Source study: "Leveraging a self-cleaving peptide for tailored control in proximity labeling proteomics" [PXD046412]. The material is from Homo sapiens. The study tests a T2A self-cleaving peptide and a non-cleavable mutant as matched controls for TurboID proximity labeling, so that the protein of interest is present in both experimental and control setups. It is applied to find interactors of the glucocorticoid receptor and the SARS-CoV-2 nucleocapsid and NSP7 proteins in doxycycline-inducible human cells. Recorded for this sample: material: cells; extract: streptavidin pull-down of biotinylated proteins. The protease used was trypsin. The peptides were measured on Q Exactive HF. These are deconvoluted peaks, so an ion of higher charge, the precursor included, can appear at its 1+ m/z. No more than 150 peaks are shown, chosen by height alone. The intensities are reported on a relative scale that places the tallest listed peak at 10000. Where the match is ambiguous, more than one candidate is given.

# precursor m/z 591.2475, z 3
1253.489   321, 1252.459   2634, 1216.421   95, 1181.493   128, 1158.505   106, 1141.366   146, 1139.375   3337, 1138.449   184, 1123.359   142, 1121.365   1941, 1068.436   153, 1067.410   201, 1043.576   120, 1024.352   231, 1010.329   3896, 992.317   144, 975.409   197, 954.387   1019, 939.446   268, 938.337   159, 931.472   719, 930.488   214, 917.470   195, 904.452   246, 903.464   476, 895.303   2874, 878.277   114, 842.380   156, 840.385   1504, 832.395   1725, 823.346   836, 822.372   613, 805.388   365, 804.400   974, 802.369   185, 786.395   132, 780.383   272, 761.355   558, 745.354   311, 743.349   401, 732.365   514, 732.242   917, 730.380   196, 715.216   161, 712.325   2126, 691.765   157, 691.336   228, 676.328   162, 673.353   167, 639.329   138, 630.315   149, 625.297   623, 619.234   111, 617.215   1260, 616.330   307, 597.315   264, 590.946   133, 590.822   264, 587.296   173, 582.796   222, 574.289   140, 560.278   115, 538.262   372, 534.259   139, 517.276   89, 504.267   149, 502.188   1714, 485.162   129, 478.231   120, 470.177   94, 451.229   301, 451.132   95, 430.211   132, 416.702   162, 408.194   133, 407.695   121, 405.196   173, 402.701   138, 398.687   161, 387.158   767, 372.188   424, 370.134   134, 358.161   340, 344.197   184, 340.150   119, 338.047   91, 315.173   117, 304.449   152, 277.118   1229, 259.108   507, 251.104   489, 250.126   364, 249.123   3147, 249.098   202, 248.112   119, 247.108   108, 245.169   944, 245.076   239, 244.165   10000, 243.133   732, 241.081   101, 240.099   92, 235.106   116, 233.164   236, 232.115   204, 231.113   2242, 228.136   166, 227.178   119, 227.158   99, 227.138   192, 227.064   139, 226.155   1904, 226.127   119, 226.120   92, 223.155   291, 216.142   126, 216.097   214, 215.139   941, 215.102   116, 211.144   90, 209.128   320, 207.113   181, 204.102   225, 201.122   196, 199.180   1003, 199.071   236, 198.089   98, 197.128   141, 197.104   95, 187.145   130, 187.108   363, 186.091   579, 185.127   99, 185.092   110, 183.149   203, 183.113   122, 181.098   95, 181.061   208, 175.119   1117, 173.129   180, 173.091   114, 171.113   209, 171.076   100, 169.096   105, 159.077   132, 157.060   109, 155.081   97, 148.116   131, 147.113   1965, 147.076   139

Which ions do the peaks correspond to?
147.11 -> y1; 244.17 -> y2; 630.32 -> y5; 745.35 -> y6; 975.41 -> y8; 1138.45 -> y9; 1253.49 -> y10; 691.77 -> y11 2+; 277.12 -> b2; 226.16 -> y2-H2O; 227.14 -> y2-NH3; 842.38 -> y7-H2O; 259.11 -> b2-H2O; 372.19 -> b3-H2O; 249.12 -> a2; 340.15 -> internal LED-H2O; 358.16 -> internal LED; 502.19 -> internal DDDR; 148.12 -> y1 isotope; 227.16 -> y2-H2O isotope; 245.17 -> y2 isotope; 250.13 -> a2 isotope

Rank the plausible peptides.
EFLEDYDDDRDDPK - 0.99

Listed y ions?
y1, y2, y5, y6, y8, y9, y10 and y11.